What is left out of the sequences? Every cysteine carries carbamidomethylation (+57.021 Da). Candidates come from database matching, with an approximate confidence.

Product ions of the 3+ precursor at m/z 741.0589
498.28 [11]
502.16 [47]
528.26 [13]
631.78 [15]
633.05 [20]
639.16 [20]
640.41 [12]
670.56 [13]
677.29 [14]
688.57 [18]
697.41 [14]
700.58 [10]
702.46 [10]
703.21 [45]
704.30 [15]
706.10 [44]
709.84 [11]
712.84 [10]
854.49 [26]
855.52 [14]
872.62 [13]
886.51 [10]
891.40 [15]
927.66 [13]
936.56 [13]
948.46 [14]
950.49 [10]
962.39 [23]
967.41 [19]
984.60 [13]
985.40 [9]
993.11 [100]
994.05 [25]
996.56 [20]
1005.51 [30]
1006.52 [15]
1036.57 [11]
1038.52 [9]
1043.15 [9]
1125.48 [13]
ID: HVIQTLSQEFALSQHPHSR(+6)
Confidence: very strong
Modifications: a heavy SILAC label on R19
Molecular formula: C91[13C]6H151N31O29
Monoisotopic mass: 2220.1495 Da
Share of listed intensity explained: 37%
Bond coverage: 9 of 18
Interpreted peaks:
y4	502.16
y5	639.16
y7	854.49
y8	967.41
y9	1038.52
y15++	872.62
y16++	936.56
y17++	993.11
b9	1036.57
y8-NH3	950.49
y7 isotope	855.52

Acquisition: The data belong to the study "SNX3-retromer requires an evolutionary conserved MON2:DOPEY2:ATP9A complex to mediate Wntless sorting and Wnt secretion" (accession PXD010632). The biological source of the sample is Homo sapiens. Experimental condition: strain: RPE-1; material: cell lysate; extract: GFP nanotrap immunoprecipitation; silac channels: GFP (light), GFP-SNX3 (medium), GFP-SNX12 (heavy). The proteins had been digested by trypsin. How were the spectra acquired? On LTQ Orbitrap Velos, using CID. Expect fragment mass errors of up to 0.5 m/z.